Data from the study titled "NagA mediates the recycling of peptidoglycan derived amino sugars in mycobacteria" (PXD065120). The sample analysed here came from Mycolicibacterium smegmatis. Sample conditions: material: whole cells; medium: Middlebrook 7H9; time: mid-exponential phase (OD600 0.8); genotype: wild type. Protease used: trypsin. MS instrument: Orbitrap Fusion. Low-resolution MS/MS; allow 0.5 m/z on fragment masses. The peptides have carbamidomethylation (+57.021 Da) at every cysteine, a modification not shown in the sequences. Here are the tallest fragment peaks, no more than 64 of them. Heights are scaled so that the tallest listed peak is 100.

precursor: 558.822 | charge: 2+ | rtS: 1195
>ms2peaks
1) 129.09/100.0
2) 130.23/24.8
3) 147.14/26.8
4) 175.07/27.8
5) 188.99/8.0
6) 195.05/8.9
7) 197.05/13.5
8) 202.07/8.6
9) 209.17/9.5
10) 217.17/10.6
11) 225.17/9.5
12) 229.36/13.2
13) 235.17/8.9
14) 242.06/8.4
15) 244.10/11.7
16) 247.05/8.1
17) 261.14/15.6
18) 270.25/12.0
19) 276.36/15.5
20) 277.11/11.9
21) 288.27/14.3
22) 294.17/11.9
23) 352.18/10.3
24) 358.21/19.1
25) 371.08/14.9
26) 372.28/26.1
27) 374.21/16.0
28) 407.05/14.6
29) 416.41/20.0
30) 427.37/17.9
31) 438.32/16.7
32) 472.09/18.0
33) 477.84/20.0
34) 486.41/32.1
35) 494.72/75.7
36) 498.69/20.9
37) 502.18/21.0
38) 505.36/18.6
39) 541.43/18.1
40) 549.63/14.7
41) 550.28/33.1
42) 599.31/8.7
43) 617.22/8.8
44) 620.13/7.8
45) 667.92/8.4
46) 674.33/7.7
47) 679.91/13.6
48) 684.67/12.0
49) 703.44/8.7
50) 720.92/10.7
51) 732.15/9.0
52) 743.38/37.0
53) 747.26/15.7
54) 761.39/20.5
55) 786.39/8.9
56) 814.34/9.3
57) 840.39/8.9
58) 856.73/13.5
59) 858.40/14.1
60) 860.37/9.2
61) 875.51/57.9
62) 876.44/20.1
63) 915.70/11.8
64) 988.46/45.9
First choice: KLNSEELRK
Assignment confidence: firm
Other contenders: nothing close
PTMs: none
Molecular formula: C47H85N15O16
Theoretical neutral mass: 1115.6299 Da
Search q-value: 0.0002
Source protein: HBHA-like protein (MSMEG_0919, Q3I5Q7)
Protein positions: 85-93
Protein's organism: Mycolicibacterium smegmatis
Order not shown by the fragments: L7-R8
Marked peaks:
* 129.09 = y1-18
* 147.14 = y1
* 225.17 = b2-17
* 242.06 = b2
* 416.41 = y3
* 438.32 = y7^2+
* 494.72 = y8^2+
* 674.33 = y5
* 761.39 = y6
* 875.51 = y7
* 876.44 = y7 13C
* 988.46 = y8